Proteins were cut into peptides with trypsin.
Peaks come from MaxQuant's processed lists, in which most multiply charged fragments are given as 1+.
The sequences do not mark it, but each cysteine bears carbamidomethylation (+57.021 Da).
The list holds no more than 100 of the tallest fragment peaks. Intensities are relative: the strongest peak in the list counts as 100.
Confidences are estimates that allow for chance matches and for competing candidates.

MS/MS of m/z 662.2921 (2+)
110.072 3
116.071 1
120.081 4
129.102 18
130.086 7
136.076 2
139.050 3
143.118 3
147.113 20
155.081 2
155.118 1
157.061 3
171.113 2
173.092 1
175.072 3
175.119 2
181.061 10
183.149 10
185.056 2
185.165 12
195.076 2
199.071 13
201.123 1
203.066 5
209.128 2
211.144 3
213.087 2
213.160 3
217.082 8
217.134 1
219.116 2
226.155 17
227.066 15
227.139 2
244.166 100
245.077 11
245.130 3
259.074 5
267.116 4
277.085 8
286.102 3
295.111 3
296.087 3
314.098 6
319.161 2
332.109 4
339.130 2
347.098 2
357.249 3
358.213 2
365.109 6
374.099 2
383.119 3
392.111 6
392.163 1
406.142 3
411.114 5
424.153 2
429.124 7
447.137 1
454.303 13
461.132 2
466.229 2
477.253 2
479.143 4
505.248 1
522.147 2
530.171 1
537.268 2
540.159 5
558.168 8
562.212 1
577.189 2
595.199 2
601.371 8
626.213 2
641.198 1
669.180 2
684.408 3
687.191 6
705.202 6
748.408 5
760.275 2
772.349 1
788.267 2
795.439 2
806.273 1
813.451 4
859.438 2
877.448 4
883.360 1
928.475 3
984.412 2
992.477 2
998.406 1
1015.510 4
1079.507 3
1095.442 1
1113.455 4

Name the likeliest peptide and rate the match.
- EDSDEM[Oxidation]FPIPK - firm

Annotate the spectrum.
120.081 immonium F, 129.102 y1-H2O, 130.086 y1-NH3, 147.113 y1, 175.072 internal DS-CO, 183.149 internal PI-CO, 185.056 internal DS-H2O, 203.066 internal DS, 211.144 internal PI, 217.082 a2, 217.134 internal FP-CO, 226.155 y2-H2O, 227.066 b2-H2O, 227.139 y2-NH3, 244.166 y2, 245.077 b2, 245.130 internal FP, 259.074 internal EM[Oxidation]-H2O, 267.116 internal M[Oxidation]F-CO, 277.085 internal EM[Oxidation], 295.111 internal M[Oxidation]F, 314.098 b3-H2O, 332.109 b3, 357.249 y3, 358.213 internal FPI, 374.099 internal DEM[Oxidation]-H2O, 392.111 internal DEM[Oxidation], 392.163 internal M[Oxidation]FP, 406.142 internal EM[Oxidation]F-H2O, 424.153 internal EM[Oxidation]F, 429.124 b4-H2O, 447.137 b4, 454.303 y4, 479.143 internal SDEM[Oxidation], 505.248 internal M[Oxidation]FPI, 558.168 b5-H2O, 601.371 y5, 684.408 y6-CH4SO, 705.202 b6-H2O, 748.408 y6, 813.451 y7-CH4SO, 859.438 y7-H2O, 877.448 y7, 928.475 y8-CH4SO, 992.477 y8, 1015.510 y9-CH4SO, 1079.507 y9